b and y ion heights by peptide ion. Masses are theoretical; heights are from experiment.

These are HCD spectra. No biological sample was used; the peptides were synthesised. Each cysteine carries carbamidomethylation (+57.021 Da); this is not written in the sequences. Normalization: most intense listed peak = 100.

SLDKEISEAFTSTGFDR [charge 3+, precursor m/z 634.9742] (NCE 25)
• 175.12 : 9 <y1>
• 201.12 : 15 <b2>
• 219.11 : 3 <y3++>
• 290.15 : 4 <y2>
• 298.15 : 4 <y5++>
• 316.15 : 3 <b3>
• 341.66 : 4 <y6++>
• 387.21 : 1 <b7++>
• 392.19 : 10 <y7++>
• 437.21 : 12 <y3>
• 444.25 : 2 <b4>
• 451.73 : 13 <b8++>
• 465.72 : 8 <y8++>
• 487.25 : 29 <b9++>
• 494.24 : 67 <y4>
• 560.78 : 12 <b10++>
• 573.29 : 6 <b5>
• 595.28 : 57 <y5>
• 611.30 : 29 <b11++>
• 682.32 : 100 <y6>
• 686.37 : 18 <b6>
• 783.36 : 86 <y7>
• 851.90 : 6 <y15++>
• 902.45 : 26 <b8>
• 930.43 : 25 <y8>
• 973.48 : 65 <b9>
• 1001.47 : 6 <y9>
• 1120.55 : 17 <b10>
• 1221.60 : 2 <b11>

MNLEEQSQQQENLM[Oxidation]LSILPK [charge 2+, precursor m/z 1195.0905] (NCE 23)
• 244.17 : 100 <y2>
• 246.09 : 5 <b2>
• 357.25 : 94 <y3>
• 470.33 : 9 <y4>
• 488.22 : 7 <b4>
• 557.37 : 33 <y5>
• 617.26 : 10 <b5>
• 670.45 : 14 <y6>
• 745.32 : 25 <b6>
• 817.49 : 20 <y7>
• 832.35 : 8 <b7>
• 951.49 : 22 <y16++>
• 960.41 : 7 <b8>
• 1044.61 : 22 <y9>
• 1088.47 : 20 <b9>
• 1173.65 : 24 <y10>
• 1301.71 : 26 <y11>
• 1345.57 : 8 <b11>
• 1429.77 : 21 <y12>
• 1644.86 : 10 <y14>

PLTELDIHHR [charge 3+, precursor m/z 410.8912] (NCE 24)
• 175.12 : 13 <y1>
• 211.14 : 16 <b2>
• 225.12 : 17 <y3++>
• 281.66 : 45 <y4++>
• 312.18 : 25 <y2>
• 339.18 : 4 <y5++>
• 395.72 : 19 <y6++>
• 441.23 : 5 <b4>
• 449.24 : 24 <y3>
• 460.25 : 14 <b8++>
• 510.76 : 100 <y8++>
• 528.78 : 1 <b9++>
• 554.32 : 2 <b5>
• 562.32 : 11 <y4>
• 567.31 : 43 <y9++>
• 669.35 : 16 <b6>
• 677.35 : 15 <y5>
• 782.43 : 1 <b7>
• 790.43 : 14 <y6>
• 919.49 : 8 <b8>
• 1020.52 : 2 <y8>

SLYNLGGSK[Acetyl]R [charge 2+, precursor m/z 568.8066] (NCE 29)
• 175.12 : 3 <y1>
• 201.12 : 21 <b2>
• 330.20 : 2 <y6++>
• 345.22 : 2 <y2>
• 364.19 : 6 <b3>
• 432.26 : 4 <y3>
• 468.75 : 4 <y8++>
• 478.23 : 7 <b4>
• 489.28 : 18 <y4>
• 546.30 : 100 <y5>
• 591.31 : 8 <b5>
• 659.38 : 28 <y6>
• 773.43 : 34 <y7>
• 936.49 : 21 <y8>

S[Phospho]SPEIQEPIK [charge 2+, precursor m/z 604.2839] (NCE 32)
• 147.11 : 18 <y1>
• 260.20 : 3 <y2>
• 357.25 : 28 <y3>
• 477.27 : 100 <y8++>
• 486.29 : 8 <y4>
• 520.78 : 2 <y9++>
• 614.35 : 16 <y5>
• 727.43 : 37 <y6>
• 856.48 : 61 <y7>
• 953.53 : 24 <y8>
• 1040.56 : 3 <y9>

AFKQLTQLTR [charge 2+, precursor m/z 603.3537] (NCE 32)
• 175.12 : 8 <y1>
• 219.11 : 5 <b2>
• 276.17 : 15 <y2>
• 347.21 : 5 <b3>
• 389.25 : 6 <y3>
• 475.27 : 15 <b4>
• 494.30 : 52 <y8++>
• 517.31 : 11 <y4>
• 567.84 : 11 <y9++>
• 588.35 : 4 <b5>
• 618.36 : 42 <y5>
• 731.44 : 64 <y6>
• 859.50 : 100 <y7>
• 987.59 : 23 <y8>

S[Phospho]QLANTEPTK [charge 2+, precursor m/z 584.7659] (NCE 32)
• 147.11 : 10 <y1>
• 248.16 : 7 <y2>
• 296.06 : 15 <b2>
• 345.21 : 64 <y3>
• 409.15 : 10 <b3>
• 437.24 : 1 <y8++>
• 474.26 : 7 <y4>
• 480.19 : 3 <b4>
• 575.30 : 12 <y5>
• 689.35 : 36 <y6>
• 760.38 : 100 <y7>
• 873.47 : 44 <y8>

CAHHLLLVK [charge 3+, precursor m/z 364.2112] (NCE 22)
• 147.11 : 100 <y1>
• 246.18 : 20 <y2>
• 253.60 : 9 <b4++>
• 310.14 : 22 <b5++>
• 359.27 : 29 <y3>
• 361.75 : 20 <y6++>
• 366.68 : 23 <b6++>
• 369.13 : 7 <b3>
• 423.23 : 32 <b7++>
• 430.28 : 44 <y7++>
• 465.80 : 18 <y8++>
• 472.35 : 40 <y4>
• 472.76 : 18 <b8++>
• 506.19 : 33 <b4>
• 585.43 : 8 <y5>
• 619.28 : 9 <b5>
• 722.49 : 5 <y6>
• 732.36 : 21 <b6>
• 845.45 : 9 <b7>

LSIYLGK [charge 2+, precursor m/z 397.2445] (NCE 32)
• 147.11 : 17 <y1>
• 201.12 : 52 <b2>
• 204.13 : 100 <y2>
• 297.19 : 1 <y5++>
• 314.21 : 1 <b3>
• 317.22 : 100 <y3>
• 477.27 : 5 <b4>
• 480.28 : 87 <y4>
• 593.37 : 46 <y5>
• 680.40 : 91 <y6>

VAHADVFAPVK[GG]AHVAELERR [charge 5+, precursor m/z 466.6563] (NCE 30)
• 166.11 : 6 <y2++>
• 175.12 : 5 <y1>
• 247.62 : 1 <b5++>
• 287.18 : 3 <y4++>
• 308.17 : 4 <b3>
• 331.22 : 2 <y2>
• 379.21 : 2 <b4>
• 387.22 : 3 <y6++>
• 436.75 : 5 <y7++>
• 441.58 : 4 <y10+++>
• 474.60 : 8 <y11+++>
• 494.24 : 17 <b5>
• 505.28 : 6 <y8++>
• 506.95 : 100 <y12+++>
• 530.63 : 9 <y13+++>
• 540.80 : 19 <y9++>
• 593.30 : 30 <b6>
• 661.87 : 35 <y10++>
• 702.39 : 1 <y5>
• 711.40 : 24 <y11++>
• 740.37 : 15 <b7>
• 759.93 : 8 <y12++>
• 773.43 : 2 <y6>
• 811.41 : 2 <b8>

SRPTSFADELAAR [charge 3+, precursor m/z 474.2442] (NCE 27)
• 175.12 : 18 <y1>
• 215.64 : 4 <y4++>
• 244.14 : 11 <b2>
• 246.16 : 25 <y2>
• 317.19 : 100 <y3>
• 337.68 : 3 <y6++>
• 338.67 : 10 <b6++>
• 373.20 : 2 <y7++>
• 374.19 : 19 <b7++>
• 430.28 : 88 <y4>
• 431.71 : 9 <b8++>
• 442.24 : 7 <b4>
• 446.73 : 1 <y8++>
• 496.23 : 9 <b9++>
• 529.27 : 52 <b5>
• 552.77 : 2 <b10++>
• 559.32 : 48 <y5>
• 674.35 : 94 <y6>
• 676.34 : 85 <b6>
• 745.38 : 32 <y7>
• 747.38 : 34 <b7>
• 862.41 : 30 <b8>
• 892.45 : 2 <y8>
• 991.45 : 30 <b9>

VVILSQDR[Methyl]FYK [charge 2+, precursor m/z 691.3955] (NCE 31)
• 147.11 : 12 <y1>
• 199.14 : 88 <b2>
• 310.18 : 11 <y2>
• 312.23 : 47 <b3>
• 425.31 : 7 <b4>
• 457.24 : 2 <y3>
• 479.24 : 13 <y7++>
• 535.79 : 29 <y8++>
• 592.33 : 74 <y9++>
• 627.36 : 20 <y4>
• 641.86 : 16 <y10++>
• 742.39 : 12 <y5>
• 870.45 : 20 <y6>
• 925.55 : 5 <b8>
• 957.48 : 100 <y7>
• 1070.56 : 83 <y8>
• 1072.61 : 9 <b9>
• 1183.65 : 67 <y9>
• 1235.68 : 10 <b10>

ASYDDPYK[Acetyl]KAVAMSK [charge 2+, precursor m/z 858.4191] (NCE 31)
• 147.11 : 15 <y1>
• 159.08 : 7 <b2>
• 234.14 : 59 <y2>
• 365.19 : 14 <y3>
• 436.22 : 33 <y4>
• 535.29 : 24 <y5>
• 552.19 : 15 <b5>
• 582.83 : 100 <y10++>
• 606.33 : 30 <y6>
• 640.34 : 10 <y11++>
• 697.85 : 11 <y12++>
• 734.42 : 27 <y7>
• 779.38 : 11 <y13++>
• 822.90 : 9 <y14++>
• 904.53 : 10 <y8>
• 1067.59 : 9 <y9>
• 1164.64 : 80 <y10>
• 1280.62 : 12 <b11>
• 1394.70 : 11 <y12>